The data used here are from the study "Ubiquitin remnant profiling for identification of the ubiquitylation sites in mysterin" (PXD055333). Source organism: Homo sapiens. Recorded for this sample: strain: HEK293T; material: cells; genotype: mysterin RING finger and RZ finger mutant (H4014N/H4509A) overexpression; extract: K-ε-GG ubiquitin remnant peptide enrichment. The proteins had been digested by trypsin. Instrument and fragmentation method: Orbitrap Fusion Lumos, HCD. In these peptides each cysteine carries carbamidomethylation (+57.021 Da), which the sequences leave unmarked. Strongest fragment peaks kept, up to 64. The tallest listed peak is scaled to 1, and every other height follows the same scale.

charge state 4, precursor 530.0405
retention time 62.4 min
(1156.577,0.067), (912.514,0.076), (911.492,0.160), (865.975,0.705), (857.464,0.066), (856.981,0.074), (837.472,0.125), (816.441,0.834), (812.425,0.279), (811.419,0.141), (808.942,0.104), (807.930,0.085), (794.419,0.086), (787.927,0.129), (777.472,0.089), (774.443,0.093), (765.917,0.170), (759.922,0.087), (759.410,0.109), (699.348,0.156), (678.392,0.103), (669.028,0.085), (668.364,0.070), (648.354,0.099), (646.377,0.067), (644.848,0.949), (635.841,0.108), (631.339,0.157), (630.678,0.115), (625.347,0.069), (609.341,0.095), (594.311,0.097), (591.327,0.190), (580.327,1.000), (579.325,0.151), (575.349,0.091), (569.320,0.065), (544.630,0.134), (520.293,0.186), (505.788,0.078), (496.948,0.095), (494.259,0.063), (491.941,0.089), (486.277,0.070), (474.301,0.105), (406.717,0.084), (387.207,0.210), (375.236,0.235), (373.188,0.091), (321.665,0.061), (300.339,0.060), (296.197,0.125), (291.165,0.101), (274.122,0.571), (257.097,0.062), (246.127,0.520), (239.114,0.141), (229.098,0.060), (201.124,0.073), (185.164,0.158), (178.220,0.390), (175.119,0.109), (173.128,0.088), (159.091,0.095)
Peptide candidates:
- ICIVTK[+114.0429]EGIREETVSLR (high, 99%)
Elemental formula: C89H157N27O30S
Error: +0.9 ppm
Intensity explained: 57%
Cleavages seen: 10 of 16
Species: Homo sapiens
Observed mass: 2116.133 Da
Fragment assignments: 175.119 = y1, 375.236 = y3, 474.301 = y4, 575.349 = y5, 580.327 = y10(2+), 644.848 = y11(2+), 765.917 = y12(2+), 816.441 = y13(2+), 544.630 = y13(3+), 865.975 = y14(2+), 274.122 = b2, 387.207 = b3, 486.277 = b4, 648.354 = b16(3+), 635.841 = y11-H2O(2+), 807.930 = y13-NH3(2+), 857.464 = y14-NH3(2+), 406.717 = b6-NH3(2+), 246.127 = a2, 173.128 = int(VT-CO), 201.124 = int(VT), 373.188 = int(CIV)